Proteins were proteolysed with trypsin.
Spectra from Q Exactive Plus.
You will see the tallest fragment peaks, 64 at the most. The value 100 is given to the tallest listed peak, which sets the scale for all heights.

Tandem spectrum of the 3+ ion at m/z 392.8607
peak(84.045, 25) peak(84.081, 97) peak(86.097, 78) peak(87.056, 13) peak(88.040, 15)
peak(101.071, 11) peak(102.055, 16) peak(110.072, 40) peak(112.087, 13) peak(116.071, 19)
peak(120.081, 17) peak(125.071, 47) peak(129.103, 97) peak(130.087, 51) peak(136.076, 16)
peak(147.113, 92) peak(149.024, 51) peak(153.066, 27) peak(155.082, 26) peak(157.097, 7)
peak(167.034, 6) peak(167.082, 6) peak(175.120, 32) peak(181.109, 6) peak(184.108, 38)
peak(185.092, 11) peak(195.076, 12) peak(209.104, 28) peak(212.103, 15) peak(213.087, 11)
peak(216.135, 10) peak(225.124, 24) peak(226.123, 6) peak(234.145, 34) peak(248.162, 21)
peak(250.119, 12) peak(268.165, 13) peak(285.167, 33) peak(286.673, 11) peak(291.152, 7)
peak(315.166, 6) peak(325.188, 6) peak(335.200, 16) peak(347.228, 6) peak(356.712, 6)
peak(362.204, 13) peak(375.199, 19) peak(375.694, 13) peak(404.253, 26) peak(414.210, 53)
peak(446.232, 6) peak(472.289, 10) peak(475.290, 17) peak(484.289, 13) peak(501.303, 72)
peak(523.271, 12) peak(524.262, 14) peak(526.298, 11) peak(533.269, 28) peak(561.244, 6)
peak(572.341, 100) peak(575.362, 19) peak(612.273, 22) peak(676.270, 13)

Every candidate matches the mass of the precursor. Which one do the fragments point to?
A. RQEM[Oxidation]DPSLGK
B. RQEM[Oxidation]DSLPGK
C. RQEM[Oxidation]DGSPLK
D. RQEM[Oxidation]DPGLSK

D fits best. Series b and y, matched ions: 7 for A, 6 for B, 6 for C and 9 for D.

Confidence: confident, 99%
Labelled peaks: 84.05 = imm E-H2O; 84.08 = imm K-NH3; 86.10 = imm L/I; 88.04 = imm D; 101.07 = imm Q; 102.06 = imm E; 112.09 = imm R-NH3; 129.10 = y1-H2O; 130.09 = y1-NH3; 147.11 = y1; 216.14 = y2-H2O; 234.15 = y2; 268.17 = int PGL; 285.17 = b2; 347.23 = y3; 404.25 = y4; 414.21 = b3; 501.30 = y5; 561.24 = b4; 612.27 = b5-CH4SO; 676.27 = b5